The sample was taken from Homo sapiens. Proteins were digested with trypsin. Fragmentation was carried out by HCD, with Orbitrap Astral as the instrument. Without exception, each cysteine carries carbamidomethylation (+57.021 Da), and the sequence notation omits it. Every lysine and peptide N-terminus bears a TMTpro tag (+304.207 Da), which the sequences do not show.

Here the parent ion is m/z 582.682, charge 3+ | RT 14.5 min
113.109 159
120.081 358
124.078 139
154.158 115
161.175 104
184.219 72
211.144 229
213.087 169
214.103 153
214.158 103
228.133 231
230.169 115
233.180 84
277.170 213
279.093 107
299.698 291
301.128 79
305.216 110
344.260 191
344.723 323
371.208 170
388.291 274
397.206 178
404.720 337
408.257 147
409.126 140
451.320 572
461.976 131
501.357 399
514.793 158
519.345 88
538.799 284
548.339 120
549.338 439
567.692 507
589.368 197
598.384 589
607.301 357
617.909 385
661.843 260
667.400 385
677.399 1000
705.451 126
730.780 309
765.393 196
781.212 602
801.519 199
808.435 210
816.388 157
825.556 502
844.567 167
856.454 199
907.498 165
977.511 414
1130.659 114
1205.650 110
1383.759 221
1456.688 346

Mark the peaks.
120.081 = immonium F, 299.698 = y2^2, 305.216 = whole tag, 408.257 = a1, 451.320 = y1, 549.338 = b2, 598.384 = y2, 677.399 = b3, 808.435 = b4, 907.498 = b5, 1130.659 = b7-18

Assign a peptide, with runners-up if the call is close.
MLQMVQLFK, 99%

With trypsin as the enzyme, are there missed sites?
Missed cleavages: none.